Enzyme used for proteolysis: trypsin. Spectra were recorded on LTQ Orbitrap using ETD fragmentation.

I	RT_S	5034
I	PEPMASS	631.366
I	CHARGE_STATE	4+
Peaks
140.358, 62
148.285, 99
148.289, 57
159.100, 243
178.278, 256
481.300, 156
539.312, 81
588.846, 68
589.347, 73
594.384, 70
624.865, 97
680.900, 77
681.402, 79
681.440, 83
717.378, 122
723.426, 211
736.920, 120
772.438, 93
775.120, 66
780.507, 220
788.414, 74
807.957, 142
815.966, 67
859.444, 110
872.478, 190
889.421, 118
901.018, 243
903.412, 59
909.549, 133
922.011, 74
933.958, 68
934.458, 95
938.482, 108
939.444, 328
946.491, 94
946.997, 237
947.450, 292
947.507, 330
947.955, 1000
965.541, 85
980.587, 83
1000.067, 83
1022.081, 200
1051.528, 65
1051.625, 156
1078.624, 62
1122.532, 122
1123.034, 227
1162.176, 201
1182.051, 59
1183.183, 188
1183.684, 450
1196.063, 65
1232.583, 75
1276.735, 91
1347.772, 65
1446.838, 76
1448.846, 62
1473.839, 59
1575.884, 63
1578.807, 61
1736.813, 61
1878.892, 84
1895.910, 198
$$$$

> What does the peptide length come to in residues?
It has 23 residues.

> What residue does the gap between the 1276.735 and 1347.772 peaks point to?
The match is alanine (A): gap 71.037, residue mass 71.037.

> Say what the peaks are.
z1+ at 159.100, z4+ at 481.300, z9++ at 539.312, z10++ at 588.846, z10++ iso1 at 589.347, z5+ at 594.384, c6+ at 681.440, z6+ at 723.426, z13++ at 736.920, z14++ at 772.438, c7+ at 780.507, z15++ at 807.957, z16++ at 872.478, c17++ at 901.018, c8+ at 909.549, z17++ at 922.011, c18++ at 965.541, c9+ at 980.587, z18++ at 1000.067, c19++ at 1022.081, c10+ at 1051.625, z9+H+ at 1078.624, c22++ at 1183.183, c22++ iso1 at 1183.684, c12+ at 1276.735, c13+ at 1347.772, c14+ at 1446.838, z13+H+ at 1473.839, c15+ at 1575.884

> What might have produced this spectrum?
1. SPIPIRVEAAQPAVEKPEIKPPR (confidence 0.99)

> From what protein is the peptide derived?
Erythrocyte membrane protein band 4.1 like 4b (Epb41l4b, A2ALK6), residues 645 to 667.